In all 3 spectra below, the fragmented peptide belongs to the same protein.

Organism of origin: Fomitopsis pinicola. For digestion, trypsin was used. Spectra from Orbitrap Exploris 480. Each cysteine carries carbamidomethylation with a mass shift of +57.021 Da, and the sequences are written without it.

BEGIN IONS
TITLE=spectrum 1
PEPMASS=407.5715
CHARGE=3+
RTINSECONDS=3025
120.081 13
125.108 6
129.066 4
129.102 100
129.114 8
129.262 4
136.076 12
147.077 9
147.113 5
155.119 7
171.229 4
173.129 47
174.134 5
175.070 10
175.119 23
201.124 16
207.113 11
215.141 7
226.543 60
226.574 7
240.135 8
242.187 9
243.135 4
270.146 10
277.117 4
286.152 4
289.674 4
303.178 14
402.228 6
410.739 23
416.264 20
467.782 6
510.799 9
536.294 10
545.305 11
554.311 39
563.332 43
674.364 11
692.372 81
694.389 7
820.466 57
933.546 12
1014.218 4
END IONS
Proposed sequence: LSSLKEFLQR
Certainty: 0.99
Ion assignments: 692.372 -> y5, 820.466 -> y6, 173.129 -> a2, 563.332 -> y4, 554.311 -> y9^2, 175.119 -> y1, 410.739 -> y6^2, 416.264 -> y3, 201.124 -> b2, 303.178 -> y2, 120.081 -> F immonium, 933.546 -> y7, 545.305 -> y9-H2O^2, 674.364 -> y5-H2O, 270.146 -> b3-H2O, 175.070 -> int(SS), 510.799 -> y8^2, 147.077 -> int(SS-CO), 242.187 -> int(LK), 129.114 -> R immonium, 402.228 -> y6-NH3^2, 174.134 -> a2 isotope, 277.117 -> int(EF), 286.152 -> y2-NH3

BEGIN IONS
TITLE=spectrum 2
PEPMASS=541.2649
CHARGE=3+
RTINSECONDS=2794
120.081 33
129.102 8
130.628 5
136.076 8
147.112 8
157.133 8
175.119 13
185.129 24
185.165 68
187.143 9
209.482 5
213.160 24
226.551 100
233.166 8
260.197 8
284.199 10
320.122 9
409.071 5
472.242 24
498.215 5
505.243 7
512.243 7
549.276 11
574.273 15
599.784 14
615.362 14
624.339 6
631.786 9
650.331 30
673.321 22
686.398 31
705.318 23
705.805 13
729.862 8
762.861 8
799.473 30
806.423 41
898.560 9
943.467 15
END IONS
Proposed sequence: VLFDGM[+15.9949]HGVTGPYGR
Certainty: 0.99
Ion assignments: 185.165 -> a2, 806.423 -> y8, 120.081 -> F immonium, 650.331 -> y6, 472.242 -> y9^2, 213.160 -> b2, 705.318 -> y13^2, 673.321 -> y13-CH4SO^2, 943.467 -> y9, 574.273 -> y11^2, 599.784 -> y12-CH4SO^2, 175.119 -> y1, 549.276 -> y5, 631.786 -> y12^2, 320.122 -> int(FDG), 136.076 -> Y immonium

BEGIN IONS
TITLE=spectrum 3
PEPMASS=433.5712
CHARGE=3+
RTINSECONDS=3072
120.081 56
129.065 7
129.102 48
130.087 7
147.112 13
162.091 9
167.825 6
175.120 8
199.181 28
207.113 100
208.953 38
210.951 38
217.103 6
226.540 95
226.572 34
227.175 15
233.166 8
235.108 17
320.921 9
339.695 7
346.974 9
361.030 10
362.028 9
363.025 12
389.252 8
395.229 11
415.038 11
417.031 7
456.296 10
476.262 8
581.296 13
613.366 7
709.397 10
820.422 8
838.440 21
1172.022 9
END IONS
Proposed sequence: SFLLEKADTFK
Certainty: 0.99
Ion assignments: 207.113 -> a2, 120.081 -> F immonium, 129.102 -> y1-H2O, 838.440 -> y7, 235.108 -> b2, 581.296 -> y5, 147.112 -> y1, 395.229 -> y3, 709.397 -> y6, 820.422 -> y7-H2O, 476.262 -> y8^2, 130.087 -> y1-NH3

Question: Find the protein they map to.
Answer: phosphoglucomutase (alpha-D-glucose-1,6-bisphosphate-dependent) (FOMPIDRAFT_1022996, S8EFE5, Fomitopsis schrenkii).

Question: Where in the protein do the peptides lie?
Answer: SFLLEKADTFK (201-211), VLFDGMHGVTGPYGR (212-226), LSSLKEFLQR (550-559).

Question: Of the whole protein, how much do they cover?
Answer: They cover 36 of 566 residues (6%).